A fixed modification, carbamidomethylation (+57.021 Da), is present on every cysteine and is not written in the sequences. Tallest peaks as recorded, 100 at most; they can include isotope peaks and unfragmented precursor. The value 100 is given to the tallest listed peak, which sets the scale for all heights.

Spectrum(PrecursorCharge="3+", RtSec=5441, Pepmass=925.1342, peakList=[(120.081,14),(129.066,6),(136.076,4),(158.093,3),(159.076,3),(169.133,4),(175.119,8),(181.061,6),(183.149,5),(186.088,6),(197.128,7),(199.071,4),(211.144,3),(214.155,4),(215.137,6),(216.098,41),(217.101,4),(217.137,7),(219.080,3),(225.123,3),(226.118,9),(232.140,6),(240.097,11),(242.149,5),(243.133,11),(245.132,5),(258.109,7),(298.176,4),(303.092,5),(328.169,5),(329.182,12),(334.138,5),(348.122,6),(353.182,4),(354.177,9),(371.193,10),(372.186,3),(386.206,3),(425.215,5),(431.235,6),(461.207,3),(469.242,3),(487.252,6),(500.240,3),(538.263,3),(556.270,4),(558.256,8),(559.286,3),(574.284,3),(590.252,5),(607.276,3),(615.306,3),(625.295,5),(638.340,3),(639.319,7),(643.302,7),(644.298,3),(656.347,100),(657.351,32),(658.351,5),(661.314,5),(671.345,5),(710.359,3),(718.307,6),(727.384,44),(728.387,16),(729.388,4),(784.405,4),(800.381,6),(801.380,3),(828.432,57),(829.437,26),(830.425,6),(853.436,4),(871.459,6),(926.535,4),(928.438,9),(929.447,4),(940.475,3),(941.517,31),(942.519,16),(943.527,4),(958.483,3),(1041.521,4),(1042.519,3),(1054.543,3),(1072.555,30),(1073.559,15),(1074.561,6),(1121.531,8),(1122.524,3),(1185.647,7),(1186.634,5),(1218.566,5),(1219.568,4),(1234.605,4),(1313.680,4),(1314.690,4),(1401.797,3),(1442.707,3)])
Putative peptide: SQLGTSSPISMELEQLMLTAPQQAGR
Estimated probability: 0.99
PTMs: none
Molecular formula: C116H197N33O41S2
Error: +0.8 ppm
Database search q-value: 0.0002
Protein: Nephrocystin 3-like N-terminal domain-containing protein (KXV57_000471, A0A9P8N8D5)
Order not fixed by the main ion series: S1-Q2, P8-I9, M11-E12, L13-Q15, P21-Q22, Q23-A24
What each peak is:
175.119: y_1
232.140: y_2
431.235: y_4
656.347: y_6
727.384: y_7
828.432: y_8
941.517: y_9
1072.555: y_10
1185.647: y_11
216.098: b_2
329.182: b_3
386.206: b_4
487.252: b_5
574.284: b_6
661.314: b_7
871.459: b_9
958.483: b_10
1218.566: b_12
158.093: y_1-NH3
639.319: y_6-NH3
710.359: y_7-NH3
1054.543: y_10-H2O
199.071: b_2-NH3
469.242: b_5-H2O
556.270: b_6-H2O
643.302: b_7-H2O
853.436: b_9-H2O
940.475: b_10-H2O
129.066: internal-AG
159.076: internal-GT
183.149: internal-PI-CO
197.128: internal-LT-H2O
211.144: internal-PI
214.155: internal-QL-CO
215.137: internal-LT
217.137: internal-LM-CO
219.080: internal-SM
225.123: internal-EL-H2O
226.118: internal-PQ
240.097: internal-EQ-H2O
242.149: internal-QL
243.133: internal-EL
245.132: internal-LM
258.109: internal-EQ
298.176: internal-SPI
348.122: internal-SME
353.182: internal-LEQ-H2O
354.177: internal-PQQ
371.193: internal-LEQ
425.215: internal-APQQ
461.207: internal-ISME
558.256: internal-PISME
671.345: internal-PISMEL
217.101: b_2 isotope
657.351: y_6 isotope
658.351: y_6 2nd isotope
728.387: y_7 isotope
729.388: y_7 2nd isotope
829.437: y_8 isotope
942.519: y_9 isotope
943.527: y_9 2nd isotope
1073.559: y_10 isotope
1074.561: y_10 2nd isotope
1219.568: b_12 isotope

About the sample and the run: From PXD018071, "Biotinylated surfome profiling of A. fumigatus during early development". Sample species: Aspergillus fumigatus CEA10. Sample details: strain: CEA10; extract: SDS buffer extract. Protease for the digest: trypsin. Data acquired on Q Exactive HF.